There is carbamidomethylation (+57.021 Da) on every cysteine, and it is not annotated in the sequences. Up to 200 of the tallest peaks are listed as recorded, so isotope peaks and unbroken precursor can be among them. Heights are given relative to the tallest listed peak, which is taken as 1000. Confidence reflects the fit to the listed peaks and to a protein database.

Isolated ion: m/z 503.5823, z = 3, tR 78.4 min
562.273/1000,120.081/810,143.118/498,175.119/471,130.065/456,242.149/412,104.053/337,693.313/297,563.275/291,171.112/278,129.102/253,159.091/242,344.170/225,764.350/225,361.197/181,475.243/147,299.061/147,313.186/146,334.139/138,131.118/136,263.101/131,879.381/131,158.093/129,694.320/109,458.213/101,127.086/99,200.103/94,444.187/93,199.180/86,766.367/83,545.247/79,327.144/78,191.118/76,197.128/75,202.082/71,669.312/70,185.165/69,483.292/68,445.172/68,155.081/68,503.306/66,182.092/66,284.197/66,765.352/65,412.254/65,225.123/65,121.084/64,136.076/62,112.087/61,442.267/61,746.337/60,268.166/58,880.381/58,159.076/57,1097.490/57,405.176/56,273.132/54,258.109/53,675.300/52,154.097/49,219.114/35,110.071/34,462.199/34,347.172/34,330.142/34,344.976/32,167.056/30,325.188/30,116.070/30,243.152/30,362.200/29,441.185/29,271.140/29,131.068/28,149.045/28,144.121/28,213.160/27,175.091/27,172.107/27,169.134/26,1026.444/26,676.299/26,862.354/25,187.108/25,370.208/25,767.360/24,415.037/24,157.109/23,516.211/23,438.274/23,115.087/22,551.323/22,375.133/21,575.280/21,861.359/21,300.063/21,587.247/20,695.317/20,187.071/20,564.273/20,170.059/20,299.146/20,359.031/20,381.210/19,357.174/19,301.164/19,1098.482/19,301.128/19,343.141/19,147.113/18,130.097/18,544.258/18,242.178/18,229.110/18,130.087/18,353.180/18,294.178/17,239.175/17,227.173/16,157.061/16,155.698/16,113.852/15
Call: AVIQAFDAMSNWR
Match confidence: firm
Molecular formula: C67H101N19O19S; Precursor mass error: +0.6 ppm; Share of listed intensity explained: 71%; Bonds covered: 11 of 12; Order not fixed by the main ion series: A1-V2
Annotated peaks: 562.273 [y4], 120.081 [Imm-F], 143.118 [a2], 175.119 [y1], 242.149 [internal IQ], 104.053 [Imm-M], 693.313 [y5], 563.275 [y4 M+1], 171.112 [b2], 159.091 [Imm-W], 344.170 [y2-NH3], 764.350 [y6], 361.197 [y2], 475.243 [y3], 313.186 [internal IQA], 334.139 [internal AFD], 263.101 [internal FD], 879.381 [y7], 158.093 [y1-NH3], 694.320 [y5 M+1], 458.213 [y3-NH3], 200.103 [internal QA], 545.247 [y4-NH3], 191.118 [internal AF-CO], 202.082 [internal SN], 185.165 [internal VI-CO], 483.292 [b5], 284.197 [b3], 765.352 [y6 M+1], 412.254 [b4], 121.084 [Imm-F M+1], 112.087 [Imm-R-NH3], 746.337 [y6-H2O], 880.381 [y7 M+1], 159.076 [internal DA-CO], 1097.490 [y9], 405.176 [internal AFDA], 273.132 [internal NW-CO], 675.300 [y5-H2O], 219.114 [internal AF], 462.199 [internal QAFD], 347.172 [internal QAF], 243.152 [internal IQ M+1], 362.200 [y2 M+1], 144.121 [a2 M+1], 213.160 [internal VI], 172.107 [internal QA-CO], 1026.444 [y8], 676.299 [y5-H2O M+1], 862.354 [y7-NH3], 157.109 [y1-H2O], 861.359 [y7-H2O], 695.317 [y5 M+2], 187.071 [internal DA], 301.128 [internal NW], 544.258 [y4-H2O]

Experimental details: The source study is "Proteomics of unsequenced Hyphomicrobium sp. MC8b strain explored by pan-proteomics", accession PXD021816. Source organism: Hyphomicrobium sp. MC8b. Experimental condition: strain: MC8b; material: cells; medium: mineral minimal medium; time: exponential phase; genome: PRJEB40967. The proteins were cleaved with trypsin. Instrument: Q Exactive HF.